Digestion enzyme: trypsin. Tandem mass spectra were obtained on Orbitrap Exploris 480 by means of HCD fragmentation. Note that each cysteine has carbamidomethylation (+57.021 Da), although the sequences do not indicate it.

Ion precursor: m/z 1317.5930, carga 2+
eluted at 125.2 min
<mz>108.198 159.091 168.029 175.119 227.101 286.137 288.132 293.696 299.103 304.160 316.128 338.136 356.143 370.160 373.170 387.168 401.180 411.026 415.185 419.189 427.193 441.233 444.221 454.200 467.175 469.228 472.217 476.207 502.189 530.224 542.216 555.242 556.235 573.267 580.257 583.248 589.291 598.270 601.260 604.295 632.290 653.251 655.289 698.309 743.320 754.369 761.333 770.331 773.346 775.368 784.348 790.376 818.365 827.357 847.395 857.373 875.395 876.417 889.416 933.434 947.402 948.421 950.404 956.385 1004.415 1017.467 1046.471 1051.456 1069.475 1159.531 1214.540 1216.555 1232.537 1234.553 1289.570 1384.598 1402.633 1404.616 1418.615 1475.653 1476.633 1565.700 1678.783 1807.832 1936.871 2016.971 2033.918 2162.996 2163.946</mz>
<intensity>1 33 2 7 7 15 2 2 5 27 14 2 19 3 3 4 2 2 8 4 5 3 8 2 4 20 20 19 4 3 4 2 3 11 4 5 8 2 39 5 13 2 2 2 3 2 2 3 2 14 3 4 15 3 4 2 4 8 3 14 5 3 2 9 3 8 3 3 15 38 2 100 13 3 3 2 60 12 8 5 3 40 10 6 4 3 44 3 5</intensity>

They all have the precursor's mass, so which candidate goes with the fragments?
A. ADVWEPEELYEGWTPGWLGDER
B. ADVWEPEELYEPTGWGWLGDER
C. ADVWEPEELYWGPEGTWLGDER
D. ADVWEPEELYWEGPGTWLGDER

Option C, ADVWEPEELYWGPEGTWLGDER.

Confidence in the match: 99%
Interpreted peaks: y(11) = 1216.555, y(12) = 1402.633, y(17) = 2033.918, y(13) = 1565.700, b(5) = 601.260, y(10) = 1159.531, immonium W = 159.091, y(2) = 304.160, int PEEL = 469.228, b(4) = 472.217, y(4) = 476.207, int EPE = 356.143, b(3) = 286.137, int PEELYW = 818.365, b(9) = 1069.475, y(6) = 775.368, int WE = 316.128, y(8) = 933.434, int PEELY = 632.290, b(10) = 1232.537, a(5) = 573.267, y(14) = 1678.783, b(8) = 956.385, y(5) = 589.291, y(7) = 876.417, y(17)^2+ = 1017.467, b(11) = 1418.615, a(4) = 444.221, int EP = 227.101, y(1) = 175.119, y(15) = 1807.832, b(12) = 1475.653, b(5)-18 = 583.248, y(16) = 1936.871, y(3) = 419.189, int DVWE = 530.224, b(7) = 827.357, b(9)-18 = 1051.456, y(18) = 2162.996, y(3)-18 = 401.180, b(10)-18 = 1214.540, int TW = 288.132, b(4)-18 = 454.200, b(6) = 698.309